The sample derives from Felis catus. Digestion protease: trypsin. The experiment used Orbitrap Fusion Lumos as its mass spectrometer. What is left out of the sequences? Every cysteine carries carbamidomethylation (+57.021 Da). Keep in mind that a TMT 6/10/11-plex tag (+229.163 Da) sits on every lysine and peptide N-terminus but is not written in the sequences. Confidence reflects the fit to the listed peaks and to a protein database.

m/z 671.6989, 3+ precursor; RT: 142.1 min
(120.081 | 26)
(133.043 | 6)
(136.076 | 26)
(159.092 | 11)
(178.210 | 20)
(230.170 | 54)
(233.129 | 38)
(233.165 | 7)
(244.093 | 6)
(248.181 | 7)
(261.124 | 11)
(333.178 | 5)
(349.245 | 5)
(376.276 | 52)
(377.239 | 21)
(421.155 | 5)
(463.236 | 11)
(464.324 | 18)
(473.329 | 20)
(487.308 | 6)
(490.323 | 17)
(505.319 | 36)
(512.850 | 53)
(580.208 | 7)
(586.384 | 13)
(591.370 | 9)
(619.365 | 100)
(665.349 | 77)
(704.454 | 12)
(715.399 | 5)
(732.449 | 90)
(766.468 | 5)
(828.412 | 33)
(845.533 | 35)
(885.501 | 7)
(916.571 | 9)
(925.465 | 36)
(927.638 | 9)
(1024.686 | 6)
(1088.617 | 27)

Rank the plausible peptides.
FLEILAGDPYCEK - 99%

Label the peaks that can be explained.
376.276 -> y1, 505.319 -> y2, 665.349 -> y3, 333.178 -> y3 2+, 828.412 -> y4, 925.465 -> y5, 463.236 -> y5 2+, 377.239 -> b1, 490.323 -> b2, 619.365 -> b3, 732.449 -> b4, 845.533 -> b5, 916.571 -> b6, 1088.617 -> b8, 487.308 -> y2-H2O, 349.245 -> a1, 591.370 -> a3, 704.454 -> a4, 233.129 -> internal PY-CO, 244.093 -> internal AGD, 261.124 -> internal PY, 421.155 -> internal PYC, 120.081 -> imm F, 133.043 -> imm C(cam), 136.076 -> imm Y, 230.170 -> intact tag